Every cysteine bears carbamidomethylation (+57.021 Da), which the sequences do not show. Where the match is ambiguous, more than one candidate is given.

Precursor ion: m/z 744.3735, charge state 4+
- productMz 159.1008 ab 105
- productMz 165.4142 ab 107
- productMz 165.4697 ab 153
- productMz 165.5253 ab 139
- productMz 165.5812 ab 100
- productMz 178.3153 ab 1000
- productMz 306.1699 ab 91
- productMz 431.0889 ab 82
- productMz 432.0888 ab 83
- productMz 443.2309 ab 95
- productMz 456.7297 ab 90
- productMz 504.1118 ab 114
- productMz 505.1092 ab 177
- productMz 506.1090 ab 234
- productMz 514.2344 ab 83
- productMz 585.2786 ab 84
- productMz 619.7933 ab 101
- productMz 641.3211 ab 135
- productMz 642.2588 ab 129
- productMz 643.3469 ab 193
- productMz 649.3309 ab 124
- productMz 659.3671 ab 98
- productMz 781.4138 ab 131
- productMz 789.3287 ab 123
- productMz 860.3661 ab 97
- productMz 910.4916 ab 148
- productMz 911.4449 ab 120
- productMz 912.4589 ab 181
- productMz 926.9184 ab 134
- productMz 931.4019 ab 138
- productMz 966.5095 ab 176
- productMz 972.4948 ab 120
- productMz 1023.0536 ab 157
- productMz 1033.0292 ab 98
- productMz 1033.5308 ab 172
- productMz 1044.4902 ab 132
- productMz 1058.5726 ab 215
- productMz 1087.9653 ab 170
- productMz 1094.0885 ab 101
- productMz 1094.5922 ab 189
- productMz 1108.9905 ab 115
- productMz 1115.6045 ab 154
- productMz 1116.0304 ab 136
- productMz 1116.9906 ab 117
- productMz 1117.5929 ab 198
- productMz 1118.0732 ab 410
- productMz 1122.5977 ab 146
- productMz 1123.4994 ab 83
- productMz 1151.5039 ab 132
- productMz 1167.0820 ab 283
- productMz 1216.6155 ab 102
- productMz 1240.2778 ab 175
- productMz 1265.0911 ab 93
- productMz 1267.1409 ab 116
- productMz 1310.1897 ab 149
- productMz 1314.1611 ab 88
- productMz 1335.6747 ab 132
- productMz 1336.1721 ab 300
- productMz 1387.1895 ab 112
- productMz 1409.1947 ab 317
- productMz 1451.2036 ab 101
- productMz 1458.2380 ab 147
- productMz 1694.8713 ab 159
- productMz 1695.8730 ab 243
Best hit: SYCVDFAAIQPQIALLQEMHVTHFR, high, 99%
PTMs: only the fixed ones
Explained intensity: 45%
Cleavages seen: 13 of 24
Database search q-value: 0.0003
Protein match: Klotho (KL, Q9UEF7)
Location: 570-594
Taxon: Homo sapiens
Precursor neutral mass: 2973.465 Da
Residues whose order the peaks leave open: S1-D5, P11-L15, L16-E18, M19-H20
Fragment matches: 659.3671 (y5); 649.3309 (y10^2+); 910.4916 (y15^2+); 159.1008 (z1); 306.1699 (z2); 443.2309 (z3); 643.3469 (z5); 911.4449 (z7); 641.3211 (z10^2+); 966.5095 (z16^2+); 1023.0536 (z17^2+); 1058.5726 (z18^2+); 1094.0885 (z19^2+); 642.2588 (c5); 789.3287 (c6); 860.3661 (c7); 931.4019 (c8); 1044.4902 (c9); 1694.8713 (c15); 1167.0820 (c20^2+); 1216.6155 (c21^2+); 1267.1409 (c22^2+); 1335.6747 (c23^2+); 1409.1947 (c24^2+); 781.4138 (z6+1); 912.4589 (z7+1); 1094.5922 (z19^2+ isotope); 1336.1721 (c23^2+ isotope); 1695.8730 (c15 isotope)

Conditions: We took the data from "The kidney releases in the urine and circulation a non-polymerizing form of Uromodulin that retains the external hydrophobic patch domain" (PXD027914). The biological source of the sample is Homo sapiens. Conditions of this sample: method: Orbitrap Fusion Lumos, trypsin digest, EThcD. Cleaved with trypsin. The technique used to fragment the peptides was EThcD.